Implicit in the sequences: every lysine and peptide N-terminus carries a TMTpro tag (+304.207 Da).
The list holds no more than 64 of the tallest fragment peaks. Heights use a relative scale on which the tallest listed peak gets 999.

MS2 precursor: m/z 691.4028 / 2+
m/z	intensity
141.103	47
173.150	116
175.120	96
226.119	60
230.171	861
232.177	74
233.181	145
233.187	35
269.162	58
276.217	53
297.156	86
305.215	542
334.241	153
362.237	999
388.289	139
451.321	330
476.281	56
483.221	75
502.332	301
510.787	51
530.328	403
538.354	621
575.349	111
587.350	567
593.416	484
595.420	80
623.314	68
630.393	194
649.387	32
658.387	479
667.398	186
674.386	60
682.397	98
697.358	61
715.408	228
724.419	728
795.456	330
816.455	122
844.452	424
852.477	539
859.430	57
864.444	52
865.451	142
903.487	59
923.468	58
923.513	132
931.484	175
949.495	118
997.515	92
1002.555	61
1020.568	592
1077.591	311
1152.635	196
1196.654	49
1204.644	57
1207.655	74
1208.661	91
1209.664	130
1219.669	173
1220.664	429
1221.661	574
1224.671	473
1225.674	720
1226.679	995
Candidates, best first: {"GPQEQSK": "45%", "GPQESQK": "30%"}
Observed mass: 1380.791 Da
Annotated peaks (first sequence): 451.321: y1, 538.354: y2, 795.456: y4, 923.513: y5, 1020.568: y6, 510.787: y6^2, 362.237: b1, 587.350: b3, 844.452: b5, 931.484: b6, 649.387: y3-17, 1002.555: y6-18, 334.241: a1, 816.455: a5, 903.487: a6, 682.397: p-18^2, 483.221: internal PQEQ, 305.215: cleaved tag

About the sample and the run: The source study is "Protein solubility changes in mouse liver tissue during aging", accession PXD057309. The sample originates from Mus musculus. Proteins were digested with trypsin. Recorded with HCD fragmentation (instrument: Orbitrap Exploris 480).